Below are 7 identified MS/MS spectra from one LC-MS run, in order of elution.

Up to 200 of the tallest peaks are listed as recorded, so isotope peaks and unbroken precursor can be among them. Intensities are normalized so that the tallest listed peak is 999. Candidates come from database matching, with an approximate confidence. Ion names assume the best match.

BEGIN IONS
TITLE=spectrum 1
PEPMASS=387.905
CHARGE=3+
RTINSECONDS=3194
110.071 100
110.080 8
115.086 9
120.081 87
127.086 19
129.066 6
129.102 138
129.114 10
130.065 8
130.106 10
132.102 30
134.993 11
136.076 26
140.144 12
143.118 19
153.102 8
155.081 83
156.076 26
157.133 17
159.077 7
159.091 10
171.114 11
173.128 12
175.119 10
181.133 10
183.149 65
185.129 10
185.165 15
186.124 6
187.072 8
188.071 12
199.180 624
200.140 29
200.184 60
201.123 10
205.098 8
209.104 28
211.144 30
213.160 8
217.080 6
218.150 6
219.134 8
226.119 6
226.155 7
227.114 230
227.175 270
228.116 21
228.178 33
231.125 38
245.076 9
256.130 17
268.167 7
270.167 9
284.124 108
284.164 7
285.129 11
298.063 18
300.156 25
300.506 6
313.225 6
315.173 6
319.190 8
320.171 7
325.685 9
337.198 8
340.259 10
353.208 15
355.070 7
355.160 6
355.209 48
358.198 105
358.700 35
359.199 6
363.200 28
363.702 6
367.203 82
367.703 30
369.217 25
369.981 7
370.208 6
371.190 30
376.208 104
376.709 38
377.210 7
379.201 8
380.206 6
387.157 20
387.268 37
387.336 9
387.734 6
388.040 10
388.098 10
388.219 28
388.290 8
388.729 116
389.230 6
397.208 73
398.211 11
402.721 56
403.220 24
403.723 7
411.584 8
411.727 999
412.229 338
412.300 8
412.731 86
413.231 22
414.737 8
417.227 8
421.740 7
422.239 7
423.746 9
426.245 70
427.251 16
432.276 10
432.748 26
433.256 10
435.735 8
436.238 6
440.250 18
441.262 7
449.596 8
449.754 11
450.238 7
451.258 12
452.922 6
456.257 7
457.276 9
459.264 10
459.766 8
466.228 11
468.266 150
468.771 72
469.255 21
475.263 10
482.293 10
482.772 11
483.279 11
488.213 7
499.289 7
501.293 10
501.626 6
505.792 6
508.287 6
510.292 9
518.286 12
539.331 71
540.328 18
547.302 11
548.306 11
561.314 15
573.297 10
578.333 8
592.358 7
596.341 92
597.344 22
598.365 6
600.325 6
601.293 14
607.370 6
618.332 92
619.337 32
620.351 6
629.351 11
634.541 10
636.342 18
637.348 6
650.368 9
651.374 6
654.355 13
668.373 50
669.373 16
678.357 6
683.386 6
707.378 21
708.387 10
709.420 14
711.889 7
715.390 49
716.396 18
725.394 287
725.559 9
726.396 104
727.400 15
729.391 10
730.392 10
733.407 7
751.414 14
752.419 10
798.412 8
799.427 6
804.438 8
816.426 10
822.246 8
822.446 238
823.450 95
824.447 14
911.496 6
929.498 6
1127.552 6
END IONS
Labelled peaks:
227.114 y2 +HA
355.209 y3 +K
426.245 y4 +A
539.331 y5 +L
270.167 y5++
668.373 y6 +E
725.394 y7 +G
363.200 y7++
822.446 y8 +P
411.727 y8++
468.266 y9++ +L
227.175 b2 +LL
340.259 b3 +L
209.104 y2-H2O
337.198 y3-H2O
650.368 y6-H2O
325.685 y6-H2O++
707.378 y7-H2O
804.438 y8-H2O
402.721 y8-H2O++
459.264 y9-H2O++
199.180 a2
127.086 internal PG-CO
155.081 internal PG
157.133 internal LA-CO
159.077 internal GE-CO
183.149 internal LP-CO
185.129 internal LA
187.072 internal GE
200.140 internal AK
211.144 internal LP
268.167 internal LPG
284.124 internal PGE
300.156 internal GEL
313.225 internal LAK
371.190 internal GELA
397.208 internal LPGE
596.341 internal PGELAK
110.071 imm. H
200.184 a2 isotope
228.116 y2 isotope
228.178 b2 isotope
285.129 internal PGE isotope
363.702 y7++ isotope
398.211 internal LPGE isotope
403.220 y8-H2O++ isotope
403.723 y8-H2O++ 2nd isotope
412.229 y8++ isotope
412.731 y8++ 2nd isotope
413.231 y8++ 3rd isotope
427.251 y4 isotope
459.766 y9-H2O++ isotope
468.771 y9++ isotope
597.344 internal PGELAK isotope
651.374 y6-H2O isotope
669.373 y6 isotope
708.387 y7-H2O isotope
726.396 y7 isotope
727.400 y7 2nd isotope
823.450 y8 isotope
824.447 y8 2nd isotope
Top hit: LLLPGELAKHA (confident, 99%)
Neutral mass: 1160.693 Da

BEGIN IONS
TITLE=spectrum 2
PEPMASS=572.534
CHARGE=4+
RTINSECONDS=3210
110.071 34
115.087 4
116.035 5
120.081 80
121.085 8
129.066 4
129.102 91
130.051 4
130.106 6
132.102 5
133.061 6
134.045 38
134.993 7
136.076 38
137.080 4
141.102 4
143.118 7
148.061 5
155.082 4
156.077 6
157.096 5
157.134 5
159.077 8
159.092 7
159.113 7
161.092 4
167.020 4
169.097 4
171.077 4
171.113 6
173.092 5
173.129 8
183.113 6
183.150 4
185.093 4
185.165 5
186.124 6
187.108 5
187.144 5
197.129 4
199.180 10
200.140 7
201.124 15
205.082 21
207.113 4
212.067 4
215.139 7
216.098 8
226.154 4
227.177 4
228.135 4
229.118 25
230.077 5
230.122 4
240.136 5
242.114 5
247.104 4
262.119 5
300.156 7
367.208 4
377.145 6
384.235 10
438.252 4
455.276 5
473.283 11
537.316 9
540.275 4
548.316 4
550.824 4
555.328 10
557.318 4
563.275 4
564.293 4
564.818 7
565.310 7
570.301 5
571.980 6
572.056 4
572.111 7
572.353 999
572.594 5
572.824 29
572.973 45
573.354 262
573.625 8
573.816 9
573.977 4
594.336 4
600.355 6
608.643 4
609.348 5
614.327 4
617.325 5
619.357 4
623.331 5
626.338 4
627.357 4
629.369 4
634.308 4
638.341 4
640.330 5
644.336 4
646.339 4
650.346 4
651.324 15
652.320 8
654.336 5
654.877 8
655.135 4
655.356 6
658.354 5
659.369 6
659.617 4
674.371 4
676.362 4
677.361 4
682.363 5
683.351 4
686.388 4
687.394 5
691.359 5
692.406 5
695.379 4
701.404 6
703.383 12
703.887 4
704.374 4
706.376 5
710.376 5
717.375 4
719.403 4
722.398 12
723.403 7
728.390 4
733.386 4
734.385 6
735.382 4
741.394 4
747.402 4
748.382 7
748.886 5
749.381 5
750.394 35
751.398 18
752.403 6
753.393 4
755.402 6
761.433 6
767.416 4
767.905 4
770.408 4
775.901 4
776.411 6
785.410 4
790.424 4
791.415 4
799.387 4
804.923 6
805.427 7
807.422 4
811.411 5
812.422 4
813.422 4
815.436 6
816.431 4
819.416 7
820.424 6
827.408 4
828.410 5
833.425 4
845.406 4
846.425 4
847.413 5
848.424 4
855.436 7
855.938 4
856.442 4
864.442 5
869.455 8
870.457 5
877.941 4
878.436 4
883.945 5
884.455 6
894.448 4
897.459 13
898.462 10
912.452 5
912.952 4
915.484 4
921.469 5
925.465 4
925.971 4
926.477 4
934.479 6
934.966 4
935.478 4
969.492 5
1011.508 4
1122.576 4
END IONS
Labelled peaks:
134.045 y1 +D
205.082 y2 +A
229.118 b2 +ID
300.156 b3 +A
747.402 b7
1122.576 b10 +DFI
748.382 b13++ +KNM
804.923 b14++ +I
855.436 b15++ +T
883.945 b16++ +G
934.479 b17++ +T
623.331 b17+++
116.035 y1-H2O
845.406 b8-NH3
617.325 b11-NH3++
846.425 b15-H2O++
925.465 b17-H2O++
969.492 b18-NH3++
201.124 a2
110.071 imm. H
120.081 imm. F
121.085 imm. F isotope
230.122 b2 isotope
748.886 b13++ isotope
749.381 b13++ 2nd isotope
805.427 b14++ isotope
855.938 b15++ isotope
856.442 b15++ 2nd isotope
925.971 b17-H2O++ isotope
926.477 b17-H2O++ 2nd isotope
Top hit: IDAPGHRDFIKNMITGTSQAD (fairly confident, 90%)
Neutral mass: 2286.107 Da

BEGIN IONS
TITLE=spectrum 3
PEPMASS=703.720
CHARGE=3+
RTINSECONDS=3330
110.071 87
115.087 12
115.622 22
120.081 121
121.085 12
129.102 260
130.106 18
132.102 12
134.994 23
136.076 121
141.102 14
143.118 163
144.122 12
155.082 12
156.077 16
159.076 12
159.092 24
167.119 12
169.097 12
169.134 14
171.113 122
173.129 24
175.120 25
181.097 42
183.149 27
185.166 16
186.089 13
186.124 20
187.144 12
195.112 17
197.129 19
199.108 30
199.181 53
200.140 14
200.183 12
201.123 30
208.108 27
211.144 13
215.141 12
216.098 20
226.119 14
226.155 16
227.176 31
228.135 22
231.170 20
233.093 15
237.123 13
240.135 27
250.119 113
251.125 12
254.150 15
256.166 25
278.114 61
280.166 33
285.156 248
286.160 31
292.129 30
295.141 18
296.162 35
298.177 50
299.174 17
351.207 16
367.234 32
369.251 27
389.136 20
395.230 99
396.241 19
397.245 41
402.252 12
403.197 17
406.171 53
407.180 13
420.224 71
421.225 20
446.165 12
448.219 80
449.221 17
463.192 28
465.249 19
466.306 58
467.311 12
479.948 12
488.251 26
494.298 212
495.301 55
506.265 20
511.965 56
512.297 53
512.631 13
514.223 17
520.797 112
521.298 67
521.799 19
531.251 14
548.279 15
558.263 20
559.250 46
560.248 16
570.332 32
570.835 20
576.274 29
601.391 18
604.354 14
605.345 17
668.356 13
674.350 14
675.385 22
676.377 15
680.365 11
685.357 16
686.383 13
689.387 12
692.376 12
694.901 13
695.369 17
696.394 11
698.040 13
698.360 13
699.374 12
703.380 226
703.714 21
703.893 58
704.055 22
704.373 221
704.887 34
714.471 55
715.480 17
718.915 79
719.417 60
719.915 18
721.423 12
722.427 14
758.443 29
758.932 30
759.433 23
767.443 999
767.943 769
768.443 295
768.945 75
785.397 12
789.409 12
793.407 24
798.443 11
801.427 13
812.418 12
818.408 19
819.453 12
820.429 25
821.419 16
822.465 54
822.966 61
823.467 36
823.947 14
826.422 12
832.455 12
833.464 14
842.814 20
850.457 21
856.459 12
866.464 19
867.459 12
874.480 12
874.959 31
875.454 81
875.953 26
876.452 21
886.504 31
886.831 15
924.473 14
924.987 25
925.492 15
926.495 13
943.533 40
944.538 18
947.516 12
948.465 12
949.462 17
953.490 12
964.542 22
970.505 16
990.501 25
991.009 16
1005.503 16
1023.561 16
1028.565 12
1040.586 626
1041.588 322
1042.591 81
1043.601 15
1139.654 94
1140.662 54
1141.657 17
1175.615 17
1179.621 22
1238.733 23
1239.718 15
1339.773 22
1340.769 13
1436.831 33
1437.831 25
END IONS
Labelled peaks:
175.120 y1 +R
886.504 y8
943.533 y9 +G
1040.586 y10 +P
520.797 y10++
1139.654 y11 +V
570.332 y11++
1238.733 y12 +V
1339.773 y13 +T
1436.831 y14 +P
718.915 y14++
767.443 y15++ +P
171.113 b2 +GI
285.156 b3 +N
448.219 b4 +Y
576.274 b5 +Q
970.505 b9
1023.561 y10-NH3
758.443 y15-H2O++
758.932 y15-NH3++
822.465 y16-H2O++
822.966 y16-NH3++
558.263 b5-H2O
559.250 b5-NH3
143.118 a2
420.224 a4
698.040 p-NH3+++
155.082 internal PG
167.119 internal PP-CO
169.134 internal VP-CO
173.129 internal TV-CO
181.097 internal PT-H2O
195.112 internal PP
197.129 internal VP
199.108 internal PT
200.140 internal AK
201.123 internal TV
226.119 internal QP
228.135 internal IN
250.119 internal NY-CO
254.150 internal VPG
278.114 internal NY
280.166 internal PTV-H2O
292.129 internal YQ
296.162 internal PPT
298.177 internal PTV
395.230 internal PPTV
397.245 internal PTVV
406.171 internal NYQ
494.298 internal PPTVV
136.076 imm. Y
144.122 a2 isotope
251.125 internal NY-CO isotope
286.160 b3 isotope
421.225 a4 isotope
449.221 b4 isotope
495.301 internal PPTVV isotope
521.298 y10++ isotope
521.799 y10++ 2nd isotope
560.248 b5-NH3 isotope
570.835 y11++ isotope
719.417 y14++ isotope
719.915 y14++ 2nd isotope
759.433 y15-NH3++ isotope
767.943 y15++ isotope
768.443 y15++ 2nd isotope
768.945 y15++ 3rd isotope
823.467 y16-NH3++ isotope
944.538 y9 isotope
1041.588 y10 isotope
1042.591 y10 2nd isotope
1043.601 y10 3rd isotope
1140.662 y11 isotope
1141.657 y11 2nd isotope
1340.769 y13 isotope
1437.831 y14 isotope
Top hit: GINYQPPTVVPGGDLAKVQR (confident, 99%)
Neutral mass: 2108.138 Da

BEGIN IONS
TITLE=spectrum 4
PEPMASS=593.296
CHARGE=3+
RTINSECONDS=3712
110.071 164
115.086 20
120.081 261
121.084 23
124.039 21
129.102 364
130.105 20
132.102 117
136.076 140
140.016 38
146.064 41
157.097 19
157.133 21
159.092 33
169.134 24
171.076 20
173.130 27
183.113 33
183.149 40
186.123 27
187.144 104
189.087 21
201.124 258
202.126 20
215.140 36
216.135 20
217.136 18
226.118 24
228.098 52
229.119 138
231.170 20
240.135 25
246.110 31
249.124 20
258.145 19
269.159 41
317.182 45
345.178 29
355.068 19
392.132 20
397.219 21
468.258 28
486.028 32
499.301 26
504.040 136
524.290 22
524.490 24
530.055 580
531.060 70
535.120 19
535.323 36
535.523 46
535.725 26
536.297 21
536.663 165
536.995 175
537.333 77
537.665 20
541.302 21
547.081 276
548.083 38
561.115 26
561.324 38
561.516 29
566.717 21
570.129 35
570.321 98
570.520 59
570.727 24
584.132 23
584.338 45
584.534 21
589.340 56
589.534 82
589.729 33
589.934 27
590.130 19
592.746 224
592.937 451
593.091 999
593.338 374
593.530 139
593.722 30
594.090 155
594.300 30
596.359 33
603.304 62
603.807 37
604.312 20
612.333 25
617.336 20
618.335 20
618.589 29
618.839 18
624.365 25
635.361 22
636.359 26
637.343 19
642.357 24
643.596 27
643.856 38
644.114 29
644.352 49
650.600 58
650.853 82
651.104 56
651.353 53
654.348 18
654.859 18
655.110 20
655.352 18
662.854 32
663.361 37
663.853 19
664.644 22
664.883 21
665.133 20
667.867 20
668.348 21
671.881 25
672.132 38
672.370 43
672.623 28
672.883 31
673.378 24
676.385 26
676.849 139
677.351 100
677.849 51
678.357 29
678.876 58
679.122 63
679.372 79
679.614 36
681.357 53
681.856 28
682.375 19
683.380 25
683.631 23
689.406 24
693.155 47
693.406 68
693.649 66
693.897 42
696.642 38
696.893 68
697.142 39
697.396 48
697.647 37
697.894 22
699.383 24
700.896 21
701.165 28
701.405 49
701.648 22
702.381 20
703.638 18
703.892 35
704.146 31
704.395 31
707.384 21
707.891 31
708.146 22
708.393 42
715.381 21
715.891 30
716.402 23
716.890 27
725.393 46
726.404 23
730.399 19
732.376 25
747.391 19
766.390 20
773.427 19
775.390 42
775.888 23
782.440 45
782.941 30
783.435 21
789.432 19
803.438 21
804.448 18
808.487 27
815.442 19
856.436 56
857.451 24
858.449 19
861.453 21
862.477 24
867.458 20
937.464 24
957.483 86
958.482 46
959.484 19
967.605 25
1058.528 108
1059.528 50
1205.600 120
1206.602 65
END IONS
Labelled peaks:
132.102 y1 +L
269.159 y2 +H
397.219 y4 +GA
468.258 y5 +A
596.359 y6 +K
725.393 y7 +E
856.436 y8 +M
957.483 y9 +T
1058.528 y10 +T
1205.600 y11 +F
603.304 y11++
775.390 y15++
229.119 b2 +VE
707.384 y7-H2O
766.390 y15-H2O++
201.124 a2
228.098 internal STG-H2O
240.135 internal TGV-H2O
246.110 internal STG
258.145 internal TGV
345.178 internal STGV
110.071 imm. H
120.081 imm. F
121.084 imm. F isotope
202.126 a2 isotope
603.807 y11++ isotope
604.312 y11++ 2nd isotope
775.888 y15++ isotope
958.482 y9 isotope
959.484 y9 2nd isotope
1059.528 y10 isotope
1206.602 y11 isotope
Top hit: VESTGVFTTMEKAGAHL (confident, 99%)
From protein: Glyceraldehyde-3-phosphate dehydrogenase (GAPDH, P04406) | Neutral mass: 1776.866 Da

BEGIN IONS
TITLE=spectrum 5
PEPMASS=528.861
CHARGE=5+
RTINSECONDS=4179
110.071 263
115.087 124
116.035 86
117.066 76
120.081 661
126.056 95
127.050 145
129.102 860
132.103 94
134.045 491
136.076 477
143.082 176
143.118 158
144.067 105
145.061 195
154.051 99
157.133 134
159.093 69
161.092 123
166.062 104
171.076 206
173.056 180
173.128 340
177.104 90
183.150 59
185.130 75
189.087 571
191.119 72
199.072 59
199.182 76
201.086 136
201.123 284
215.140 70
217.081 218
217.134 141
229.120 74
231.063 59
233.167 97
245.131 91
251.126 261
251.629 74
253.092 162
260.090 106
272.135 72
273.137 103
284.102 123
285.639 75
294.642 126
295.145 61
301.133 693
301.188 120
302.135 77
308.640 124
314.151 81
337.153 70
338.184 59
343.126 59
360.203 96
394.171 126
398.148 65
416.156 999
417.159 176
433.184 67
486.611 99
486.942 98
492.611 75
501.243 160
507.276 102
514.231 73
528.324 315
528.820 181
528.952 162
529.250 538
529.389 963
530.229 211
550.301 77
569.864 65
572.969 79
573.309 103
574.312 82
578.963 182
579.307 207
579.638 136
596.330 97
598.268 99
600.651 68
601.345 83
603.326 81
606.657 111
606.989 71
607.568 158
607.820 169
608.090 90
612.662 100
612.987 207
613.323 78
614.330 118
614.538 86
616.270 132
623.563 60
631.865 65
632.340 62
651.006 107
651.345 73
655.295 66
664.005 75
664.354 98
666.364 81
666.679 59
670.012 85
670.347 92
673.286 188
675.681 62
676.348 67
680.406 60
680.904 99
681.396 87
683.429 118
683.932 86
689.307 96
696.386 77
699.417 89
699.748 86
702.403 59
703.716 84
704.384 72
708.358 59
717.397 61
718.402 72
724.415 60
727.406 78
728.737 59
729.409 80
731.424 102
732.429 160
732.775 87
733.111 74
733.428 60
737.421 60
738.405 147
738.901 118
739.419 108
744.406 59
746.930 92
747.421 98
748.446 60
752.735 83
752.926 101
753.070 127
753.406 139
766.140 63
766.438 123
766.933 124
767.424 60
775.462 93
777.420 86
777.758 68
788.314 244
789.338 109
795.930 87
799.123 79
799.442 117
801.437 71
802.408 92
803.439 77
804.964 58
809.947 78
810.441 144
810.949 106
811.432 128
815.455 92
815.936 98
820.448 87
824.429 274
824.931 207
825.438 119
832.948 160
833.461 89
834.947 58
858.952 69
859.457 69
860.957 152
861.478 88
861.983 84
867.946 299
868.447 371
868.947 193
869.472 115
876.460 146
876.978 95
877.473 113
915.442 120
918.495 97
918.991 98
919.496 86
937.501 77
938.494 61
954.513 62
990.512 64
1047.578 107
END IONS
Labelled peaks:
134.045 y1 +D
746.930 y13++
832.948 y15++ +GD
876.460 y16++ +S
675.681 y19+++ +GDT
301.133 b2 +YH
416.156 b3 +D
616.270 b5 +IS
308.640 b5++
673.286 b6 +G
337.153 b6++
788.314 b7 +D
116.035 y1-H2O
231.063 y2-NH3
738.405 y13-NH3++
795.930 y14-NH3++
824.429 y15-NH3++
867.946 y16-NH3++
398.148 b3-H2O
598.268 b5-H2O
655.295 b6-H2O
789.338 b14-H2O++
273.137 a2
260.090 internal SGD
110.071 imm. H
136.076 imm. Y
302.135 b2 isotope
417.159 b3 isotope
738.901 y13-NH3++ isotope
824.931 y15-NH3++ isotope
825.438 y15-NH3++ 2nd isotope
868.447 y16-NH3++ isotope
868.947 y16-NH3++ 2nd isotope
Top hit: YHDISGDTSGDYRKILLKICGGND (fairly confident, 90%)
From protein: Annexin A11 (ANXA11, P50995) | Neutral mass: 2639.269 Da

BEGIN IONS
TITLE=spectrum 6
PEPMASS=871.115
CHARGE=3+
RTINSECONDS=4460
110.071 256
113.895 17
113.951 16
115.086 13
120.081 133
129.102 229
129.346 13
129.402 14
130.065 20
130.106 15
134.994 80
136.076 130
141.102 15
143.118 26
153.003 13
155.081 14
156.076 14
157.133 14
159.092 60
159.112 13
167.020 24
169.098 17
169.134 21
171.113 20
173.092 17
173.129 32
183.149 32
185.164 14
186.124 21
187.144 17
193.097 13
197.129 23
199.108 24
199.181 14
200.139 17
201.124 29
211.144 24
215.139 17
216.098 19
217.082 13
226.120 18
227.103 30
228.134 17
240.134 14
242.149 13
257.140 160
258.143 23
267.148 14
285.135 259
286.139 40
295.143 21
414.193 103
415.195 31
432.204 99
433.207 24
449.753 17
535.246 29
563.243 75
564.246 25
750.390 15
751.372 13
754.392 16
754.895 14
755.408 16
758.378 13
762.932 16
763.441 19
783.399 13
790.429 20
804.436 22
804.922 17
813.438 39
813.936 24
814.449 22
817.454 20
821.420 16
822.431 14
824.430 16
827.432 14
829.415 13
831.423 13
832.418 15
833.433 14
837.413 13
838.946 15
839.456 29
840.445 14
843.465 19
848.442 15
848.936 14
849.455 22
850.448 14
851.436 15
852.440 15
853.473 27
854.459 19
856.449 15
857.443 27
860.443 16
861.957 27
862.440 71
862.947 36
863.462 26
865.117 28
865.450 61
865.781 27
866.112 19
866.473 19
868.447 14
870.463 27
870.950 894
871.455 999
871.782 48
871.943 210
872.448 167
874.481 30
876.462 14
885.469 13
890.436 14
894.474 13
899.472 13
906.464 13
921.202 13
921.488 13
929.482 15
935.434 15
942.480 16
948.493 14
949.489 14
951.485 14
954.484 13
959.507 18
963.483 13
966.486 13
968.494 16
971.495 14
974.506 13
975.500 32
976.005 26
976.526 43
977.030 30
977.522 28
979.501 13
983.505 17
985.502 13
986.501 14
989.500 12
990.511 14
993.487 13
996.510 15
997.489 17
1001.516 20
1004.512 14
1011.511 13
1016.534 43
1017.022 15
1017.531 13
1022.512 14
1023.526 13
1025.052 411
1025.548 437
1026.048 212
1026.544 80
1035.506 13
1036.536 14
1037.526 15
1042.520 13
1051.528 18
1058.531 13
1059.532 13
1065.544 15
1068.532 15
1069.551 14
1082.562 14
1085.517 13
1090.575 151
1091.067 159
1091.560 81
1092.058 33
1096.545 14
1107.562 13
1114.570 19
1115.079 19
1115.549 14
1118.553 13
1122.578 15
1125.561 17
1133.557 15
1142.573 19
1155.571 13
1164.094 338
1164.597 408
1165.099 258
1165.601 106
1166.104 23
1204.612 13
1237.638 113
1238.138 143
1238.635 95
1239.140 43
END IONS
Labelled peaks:
1122.578 y10
790.429 y14++
838.946 y15++ +P
874.481 y16++ +A
976.526 y18++ +GF
1025.052 y19++ +P
1090.575 y20++ +M
1164.094 y21++ +F
1237.638 y22++ +F
285.135 b2 +HF
432.204 b3 +F
563.243 b4 +M
935.434 b8
201.124 y2-H2O
1016.534 y19-NH3++
1155.571 y21-NH3++
414.193 b3-H2O
1096.545 b19-NH3++
257.140 a2
535.246 a4
865.117 p-H2O+++
865.450 p-NH3+++
141.102 internal AP-CO
155.081 internal PG
169.098 internal AP
183.149 internal PL-CO
187.144 internal LT-CO
197.129 internal LT-H2O
211.144 internal PL
215.139 internal LT
216.098 internal SQ
267.148 internal FF-CO
295.143 internal FF
110.071 imm. H
120.081 imm. F
136.076 imm. Y
258.143 a2 isotope
286.139 b2 isotope
415.195 b3-H2O isotope
433.207 b3 isotope
564.246 b4 isotope
865.781 p-NH3+++ isotope
866.112 p-NH3+++ 2nd isotope
977.030 y18++ isotope
1025.548 y19++ isotope
1026.048 y19++ 2nd isotope
1026.544 y19++ 3rd isotope
1164.597 y21++ isotope
1165.099 y21++ 2nd isotope
1165.601 y21++ 3rd isotope
1238.138 y22++ isotope
1238.635 y22++ 2nd isotope
1239.140 y22++ 3rd isotope
Top hit: HFFMPGFAPLTSRGSQQYRALTV (fairly confident, 90%)
Neutral mass: 2610.323 Da

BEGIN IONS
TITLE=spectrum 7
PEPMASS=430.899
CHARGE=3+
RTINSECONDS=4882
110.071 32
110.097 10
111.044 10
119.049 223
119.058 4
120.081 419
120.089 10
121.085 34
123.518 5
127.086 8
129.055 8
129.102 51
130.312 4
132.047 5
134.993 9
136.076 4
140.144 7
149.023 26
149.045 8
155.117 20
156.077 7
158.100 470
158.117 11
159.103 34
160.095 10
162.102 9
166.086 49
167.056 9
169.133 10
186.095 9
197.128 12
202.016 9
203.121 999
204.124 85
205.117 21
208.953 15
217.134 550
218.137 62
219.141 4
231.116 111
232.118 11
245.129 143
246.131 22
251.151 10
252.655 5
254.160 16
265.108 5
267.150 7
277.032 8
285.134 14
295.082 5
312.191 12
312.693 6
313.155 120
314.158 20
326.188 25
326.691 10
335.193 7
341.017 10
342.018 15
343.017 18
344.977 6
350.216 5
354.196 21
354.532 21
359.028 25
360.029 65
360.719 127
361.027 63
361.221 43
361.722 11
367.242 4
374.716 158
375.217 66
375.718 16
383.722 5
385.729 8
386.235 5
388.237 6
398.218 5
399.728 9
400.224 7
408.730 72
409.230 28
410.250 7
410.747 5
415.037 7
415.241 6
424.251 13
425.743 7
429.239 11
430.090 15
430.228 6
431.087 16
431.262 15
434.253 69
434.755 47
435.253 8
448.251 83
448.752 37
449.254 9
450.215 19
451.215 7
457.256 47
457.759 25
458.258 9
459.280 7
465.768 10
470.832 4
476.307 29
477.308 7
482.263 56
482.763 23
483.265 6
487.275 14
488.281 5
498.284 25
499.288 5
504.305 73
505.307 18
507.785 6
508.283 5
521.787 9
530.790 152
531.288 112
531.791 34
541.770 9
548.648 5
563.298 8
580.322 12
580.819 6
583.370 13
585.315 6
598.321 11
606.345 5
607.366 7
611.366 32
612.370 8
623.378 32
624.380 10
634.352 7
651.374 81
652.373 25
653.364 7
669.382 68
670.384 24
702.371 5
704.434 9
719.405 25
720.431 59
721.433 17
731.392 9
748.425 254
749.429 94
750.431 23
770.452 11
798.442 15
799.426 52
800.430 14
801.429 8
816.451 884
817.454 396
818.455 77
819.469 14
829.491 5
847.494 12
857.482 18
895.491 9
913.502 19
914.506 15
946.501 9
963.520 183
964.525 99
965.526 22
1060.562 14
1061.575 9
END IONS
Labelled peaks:
166.086 y1 +F
313.155 y2 +F
450.215 y3 +H
563.298 y4 +L
719.405 y5 +R
816.451 y6 +P
408.730 y6++
963.520 y7 +F
482.263 y7++
530.790 y8++ +P
354.196 y8+++
580.322 y9++ +V
231.116 b2 +MV
702.371 y5-NH3
799.426 y6-NH3
946.501 y7-NH3
203.121 a2
169.133 internal VP-CO
197.128 internal VP
217.134 internal PF-CO
245.129 internal PF
251.151 internal LH
254.160 internal PR
285.134 internal HF
398.218 internal LHF
498.284 internal PFPR
504.305 internal PRLH
611.366 internal PFPRL
651.374 internal PRLHF
748.425 internal PFPRLH
110.071 imm. H
120.081 imm. F
121.085 imm. F isotope
204.124 a2 isotope
218.137 internal PF-CO isotope
219.141 internal PF-CO 2nd isotope
232.118 b2 isotope
246.131 internal PF isotope
314.158 y2 isotope
354.532 y8+++ isotope
409.230 y6++ isotope
451.215 y3 isotope
482.763 y7++ isotope
483.265 y7++ 2nd isotope
499.288 internal PFPR isotope
505.307 internal PRLH isotope
531.288 y8++ isotope
531.791 y8++ 2nd isotope
580.819 y9++ isotope
612.370 internal PFPRL isotope
652.373 internal PRLHF isotope
749.429 internal PFPRLH isotope
750.431 internal PFPRLH 2nd isotope
800.430 y6-NH3 isotope
801.429 y6-NH3 2nd isotope
817.454 y6 isotope
818.455 y6 2nd isotope
964.525 y7 isotope
965.526 y7 2nd isotope
Top hit: MVPFPRLHFF (confident, 99%)
Neutral mass: 1289.675 Da

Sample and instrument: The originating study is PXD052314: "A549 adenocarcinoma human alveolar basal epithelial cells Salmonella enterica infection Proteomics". Species in the dataset: Escherichia coli and Homo sapiens. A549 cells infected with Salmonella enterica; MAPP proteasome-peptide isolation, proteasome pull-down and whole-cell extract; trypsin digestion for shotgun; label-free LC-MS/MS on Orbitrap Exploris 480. Experimental condition: strain: A549; material: cells. The peptides were measured without protease digestion. Instrument used: Orbitrap Exploris 480. Fragmentation used: HCD.